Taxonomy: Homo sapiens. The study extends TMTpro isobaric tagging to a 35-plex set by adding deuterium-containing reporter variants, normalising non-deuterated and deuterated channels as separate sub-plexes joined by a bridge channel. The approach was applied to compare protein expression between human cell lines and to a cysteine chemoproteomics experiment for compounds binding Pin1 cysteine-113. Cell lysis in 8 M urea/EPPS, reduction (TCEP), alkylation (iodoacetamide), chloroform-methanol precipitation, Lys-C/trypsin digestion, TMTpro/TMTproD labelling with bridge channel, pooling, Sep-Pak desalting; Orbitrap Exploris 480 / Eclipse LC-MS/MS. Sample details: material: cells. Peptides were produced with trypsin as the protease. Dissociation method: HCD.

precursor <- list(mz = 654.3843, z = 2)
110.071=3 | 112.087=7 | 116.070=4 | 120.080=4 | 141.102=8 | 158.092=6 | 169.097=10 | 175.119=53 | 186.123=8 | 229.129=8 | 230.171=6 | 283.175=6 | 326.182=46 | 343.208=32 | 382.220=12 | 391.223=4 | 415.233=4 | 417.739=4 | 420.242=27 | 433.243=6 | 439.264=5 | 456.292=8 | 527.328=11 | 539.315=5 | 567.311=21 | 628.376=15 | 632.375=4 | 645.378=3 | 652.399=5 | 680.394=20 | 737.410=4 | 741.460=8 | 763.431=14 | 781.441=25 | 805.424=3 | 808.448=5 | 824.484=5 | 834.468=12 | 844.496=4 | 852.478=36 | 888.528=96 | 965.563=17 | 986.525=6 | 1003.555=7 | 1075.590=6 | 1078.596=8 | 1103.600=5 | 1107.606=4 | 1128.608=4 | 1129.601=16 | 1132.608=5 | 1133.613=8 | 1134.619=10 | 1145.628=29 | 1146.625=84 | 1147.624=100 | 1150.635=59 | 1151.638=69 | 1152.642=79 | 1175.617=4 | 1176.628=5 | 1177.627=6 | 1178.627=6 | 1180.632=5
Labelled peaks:
ion	m/z
R-NH3 immonium	112.087
F immonium	120.080
internal-PA-CO	141.102
y1-NH3	158.092
internal-PA	169.097
y1	175.119
y2-NH3	229.129
y3-NH3	326.182
y3	343.208
b1	420.242
internal-FITA	433.243
y4-NH3	439.264
y4	456.292
y5	527.328
a2	539.315
b2	567.311
y6	628.376
p-H2O++	645.378
a3	652.399
b3	680.394
y7	741.460
b4-H2O	763.431
b4	781.441
a5	824.484
b5-H2O	834.468
b5	852.478
y8	888.528
b6	965.563
Best candidate: (+304.21)-DFITALPAR (99%)
PTMs: a TMTpro tag on the N-terminus | Molecular formula: C54[13C]7H99N13[15N]2O16 | Calculated monoisotopic mass: 1306.7570 Da | Share of listed intensity explained: 46% | Taxon: Homo sapiens | Order taken from the database: P7-A8